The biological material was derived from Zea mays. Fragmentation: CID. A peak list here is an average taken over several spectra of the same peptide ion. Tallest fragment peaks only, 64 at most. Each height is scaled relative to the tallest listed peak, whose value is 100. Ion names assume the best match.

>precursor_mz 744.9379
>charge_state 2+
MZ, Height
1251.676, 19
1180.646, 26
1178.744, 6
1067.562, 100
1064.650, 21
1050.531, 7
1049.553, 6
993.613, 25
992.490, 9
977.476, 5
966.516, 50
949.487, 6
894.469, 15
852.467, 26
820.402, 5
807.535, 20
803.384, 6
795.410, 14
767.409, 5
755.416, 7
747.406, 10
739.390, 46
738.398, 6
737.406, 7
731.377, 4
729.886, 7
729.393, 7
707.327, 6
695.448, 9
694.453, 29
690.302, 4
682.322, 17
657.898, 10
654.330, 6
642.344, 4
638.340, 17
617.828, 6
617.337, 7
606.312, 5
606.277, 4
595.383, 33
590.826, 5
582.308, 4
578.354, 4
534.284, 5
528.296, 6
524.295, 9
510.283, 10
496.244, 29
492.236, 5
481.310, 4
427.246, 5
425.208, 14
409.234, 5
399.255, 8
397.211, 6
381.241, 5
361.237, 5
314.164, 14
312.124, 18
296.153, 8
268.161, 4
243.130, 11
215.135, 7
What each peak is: 595.383 y5+; 694.453 y6+ +V; 807.535 y7+ +I; 993.613 y8+ +W; 1064.650 y9+ +A; 312.124 b3+ +SSH; 425.208 b4+ +L; 496.244 b5+ +A; 682.322 b6+ +W; 795.410 b7+ +I; 894.469 b8+ +V; 481.310 y4-NH3+; 578.354 y5-NH3+; 397.211 a4+; 654.330 a6+; 767.409 a7+; 695.448 y6+ M+1
Plausible peptides:
1) SSHLAWIVPPLLR - 0.99
Modifications: none
Chemical formula: C71H113N19O16
Theoretical neutral mass: 1487.8613 Da
Matched intensity: 33%
Order not shown by the fragments: S1-H3, P9-R13